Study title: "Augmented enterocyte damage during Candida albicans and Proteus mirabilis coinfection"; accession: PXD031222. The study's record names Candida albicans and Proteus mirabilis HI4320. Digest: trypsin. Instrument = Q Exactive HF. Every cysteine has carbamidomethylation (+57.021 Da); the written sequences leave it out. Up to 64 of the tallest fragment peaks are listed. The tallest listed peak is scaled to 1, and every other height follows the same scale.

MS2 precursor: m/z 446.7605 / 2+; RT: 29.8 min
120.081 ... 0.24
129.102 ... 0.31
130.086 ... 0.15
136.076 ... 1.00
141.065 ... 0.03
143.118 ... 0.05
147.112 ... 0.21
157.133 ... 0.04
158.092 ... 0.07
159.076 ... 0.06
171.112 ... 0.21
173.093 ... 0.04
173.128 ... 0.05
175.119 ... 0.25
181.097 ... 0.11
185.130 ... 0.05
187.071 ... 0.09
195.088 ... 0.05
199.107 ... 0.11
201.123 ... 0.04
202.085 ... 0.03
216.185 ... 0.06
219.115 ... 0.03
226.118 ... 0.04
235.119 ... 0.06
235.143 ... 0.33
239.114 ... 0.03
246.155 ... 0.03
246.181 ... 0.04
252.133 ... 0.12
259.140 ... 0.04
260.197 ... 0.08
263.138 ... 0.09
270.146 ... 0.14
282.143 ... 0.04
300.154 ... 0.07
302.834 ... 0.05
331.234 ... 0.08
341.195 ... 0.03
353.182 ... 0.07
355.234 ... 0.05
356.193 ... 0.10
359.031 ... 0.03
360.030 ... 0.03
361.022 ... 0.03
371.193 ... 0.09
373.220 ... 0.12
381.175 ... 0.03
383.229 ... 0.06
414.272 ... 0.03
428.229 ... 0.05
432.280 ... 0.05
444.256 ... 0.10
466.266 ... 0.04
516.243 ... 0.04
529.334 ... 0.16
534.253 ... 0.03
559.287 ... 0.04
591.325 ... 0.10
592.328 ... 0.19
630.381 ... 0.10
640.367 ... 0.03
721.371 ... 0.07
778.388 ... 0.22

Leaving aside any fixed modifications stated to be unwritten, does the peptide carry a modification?
The answer is no.

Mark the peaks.
129.102 is y1-H2O | 130.086 is y1-NH3 | 136.076 is imm Y | 147.112 is y1 | 235.143 is a2 | 252.133 is int PTA-H2O | 260.197 is y2 | 263.138 is b2 | 270.146 is int PTA | 282.143 is int TPT-H2O | 300.154 is int TPT | 331.234 is y3 | 371.193 is int TPTA | 383.229 is int PTAL | 414.272 is y4-H2O | 432.280 is y4 | 529.334 is y5 | 630.381 is y6

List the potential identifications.
1. VYTPTALK | firm

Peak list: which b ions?
b2.

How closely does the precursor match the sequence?
A theoretical m/z of 446.7606 puts the error at -0.1 ppm.